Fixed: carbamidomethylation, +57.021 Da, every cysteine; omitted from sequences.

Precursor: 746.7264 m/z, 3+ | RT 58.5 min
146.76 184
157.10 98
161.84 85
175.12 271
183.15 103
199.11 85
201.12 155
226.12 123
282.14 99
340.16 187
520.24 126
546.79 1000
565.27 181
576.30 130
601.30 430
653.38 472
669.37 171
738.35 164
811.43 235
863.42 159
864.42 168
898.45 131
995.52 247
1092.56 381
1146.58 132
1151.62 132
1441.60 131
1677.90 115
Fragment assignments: y1 at 175.12 | y6 at 601.30 | y8 at 811.43 | y9 at 898.45 | y10 at 995.52 | y11 at 1092.56 | y11++ at 546.79 | b2 at 157.10 | b11 at 1146.58 | QP internal at 226.12 | PPS internal at 282.14 | PNQ internal at 340.16
Peptide: VGIPNQPQPSQPPSPIPANGSR
Conf.: good, 90%
Molecular formula: C97H156N30O31; Share of listed intensity explained: 57%; Backbone bonds with an ion: 7 of 21; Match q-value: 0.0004

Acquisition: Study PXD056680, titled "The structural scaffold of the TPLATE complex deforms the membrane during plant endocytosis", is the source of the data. The sample was obtained from Arabidopsis thaliana. The digesting enzyme was trypsin.